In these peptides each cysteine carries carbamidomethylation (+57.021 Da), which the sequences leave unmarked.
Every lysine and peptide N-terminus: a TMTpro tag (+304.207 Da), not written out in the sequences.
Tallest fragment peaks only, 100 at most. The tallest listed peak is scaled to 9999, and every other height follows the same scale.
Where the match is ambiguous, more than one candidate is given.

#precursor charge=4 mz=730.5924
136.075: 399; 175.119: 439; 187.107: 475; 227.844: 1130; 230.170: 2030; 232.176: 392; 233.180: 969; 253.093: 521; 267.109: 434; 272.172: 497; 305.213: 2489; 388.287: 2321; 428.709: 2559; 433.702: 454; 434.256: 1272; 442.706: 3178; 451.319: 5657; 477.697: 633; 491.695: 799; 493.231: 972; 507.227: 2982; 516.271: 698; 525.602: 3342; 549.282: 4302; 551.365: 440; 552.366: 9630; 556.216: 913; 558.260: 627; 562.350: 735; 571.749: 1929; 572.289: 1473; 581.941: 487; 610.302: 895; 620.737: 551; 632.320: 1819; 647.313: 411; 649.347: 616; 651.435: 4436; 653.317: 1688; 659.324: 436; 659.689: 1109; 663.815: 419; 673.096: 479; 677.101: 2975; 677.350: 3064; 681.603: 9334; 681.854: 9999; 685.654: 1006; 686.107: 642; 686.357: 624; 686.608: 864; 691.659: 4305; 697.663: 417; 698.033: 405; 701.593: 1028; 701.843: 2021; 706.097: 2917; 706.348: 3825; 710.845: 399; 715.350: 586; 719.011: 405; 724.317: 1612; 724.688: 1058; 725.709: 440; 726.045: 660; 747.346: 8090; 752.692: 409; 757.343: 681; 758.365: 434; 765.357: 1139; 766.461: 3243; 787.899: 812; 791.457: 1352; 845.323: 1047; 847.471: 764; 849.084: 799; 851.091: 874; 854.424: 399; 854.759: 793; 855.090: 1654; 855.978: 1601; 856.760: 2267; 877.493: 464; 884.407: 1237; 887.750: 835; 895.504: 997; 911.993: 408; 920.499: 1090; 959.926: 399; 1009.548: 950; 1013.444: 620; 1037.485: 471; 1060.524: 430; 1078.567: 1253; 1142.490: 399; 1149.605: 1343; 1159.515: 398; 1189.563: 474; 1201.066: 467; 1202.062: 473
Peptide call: EDT[+79.9663]DHEEKAS[+79.9663]NEDVTK
Estimated confidence: 0.99
Alternative assignments: none found
Molecular formula: C97[13C]21H192N24[15N]6O50P2
Monoisotopic mass: 2918.3405 Da
Explained intensity: 48%
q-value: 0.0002
Protein match: PC4 and SFRS1-interacting protein (PSIP1, O75475)
Protein positions: 120-135
Precursor neutral mass: 2918.340 Da
Marked peaks: 253.09 (internal-DH), 267.11 (internal-HE), 305.21 (intact tag), 434.26 (b1+), 442.71 (b5-H3PO4++), 451.32 (y1+), 491.70 (b5++), 507.23 (b6-H3PO4++), 549.28 (b2+), 552.37 (y2+), 556.22 (b6++), 558.26 (b8+++), 562.35 (internal-EK), 571.75 (b7-H3PO4++), 581.94 (b9+++), 620.74 (b7++), 632.32 (b3-H3PO4+), 651.44 (y3+), 706.10 (precursor-H3PO4++++), 706.35 (precursor-H3PO4++++ M+1), 747.35 (b4-H3PO4+), 766.46 (y4+), 787.90 (b8-H3PO4++), 791.46 (y9-H3PO4++), 845.32 (b4+), 855.98 (y10-H3PO4++), 877.49 (y5-H2O+), 884.41 (b5-H3PO4+), 895.50 (y5+), 920.50 (y11-H3PO4++), 1009.55 (y6+), 1013.44 (b6-H3PO4+), 1078.57 (y7-H3PO4+), 1142.49 (b7-H3PO4+), 1149.61 (y8-H3PO4+), 1159.52 (y7-NH3+)

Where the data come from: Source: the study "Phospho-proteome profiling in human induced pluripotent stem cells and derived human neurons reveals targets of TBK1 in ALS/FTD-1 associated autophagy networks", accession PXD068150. Source species: Homo sapiens. Recorded for this sample: method: TMTpro 18-plex, Orbitrap HCD MS2. Protein cleavage by trypsin. Peptides were fragmented with HCD.